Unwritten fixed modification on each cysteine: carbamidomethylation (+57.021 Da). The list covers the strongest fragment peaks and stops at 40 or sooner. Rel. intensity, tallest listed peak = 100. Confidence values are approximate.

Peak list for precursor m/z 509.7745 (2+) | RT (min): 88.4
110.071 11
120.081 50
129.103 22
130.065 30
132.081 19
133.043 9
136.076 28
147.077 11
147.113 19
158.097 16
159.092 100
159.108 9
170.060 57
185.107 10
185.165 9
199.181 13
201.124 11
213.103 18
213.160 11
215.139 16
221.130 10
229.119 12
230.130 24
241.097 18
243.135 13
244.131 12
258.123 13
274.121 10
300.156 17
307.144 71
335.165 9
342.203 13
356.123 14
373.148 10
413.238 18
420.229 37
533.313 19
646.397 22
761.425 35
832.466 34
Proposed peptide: WADLIICK
Conf.: near certain
Modifications: only the fixed ones; Theoretical neutral mass: 1017.5317 Da; Error: +2.7 ppm; Share of listed intensity explained: 56%; Bonds covered: 7 of 7; Observed mass: 1017.534 Da; Residues whose order the peaks leave open: none
Interpreted peaks: y1 (147.113), y2 (307.144), y3 (420.229), y4 (533.313), y5 (646.397), y6 (761.425), y7 (832.466), b2 (258.123), b3 (373.148), y1-H2O (129.103), a2 (230.130), int(DL-CO) (201.124), int(DL) (229.119), int(IC) (274.121), int(ADL) (300.156), int(DLI) (342.203), int(ADLI) (413.238), immonium C(cam) (133.043), immonium W (159.092)

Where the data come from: Sampled organism(s): Danio rerio. Conditions of this sample: material: gut; genotype: wild type. The proteins underwent trypsin digestion. Mass spectrometer Orbitrap Exploris 480, fragmentation HCD.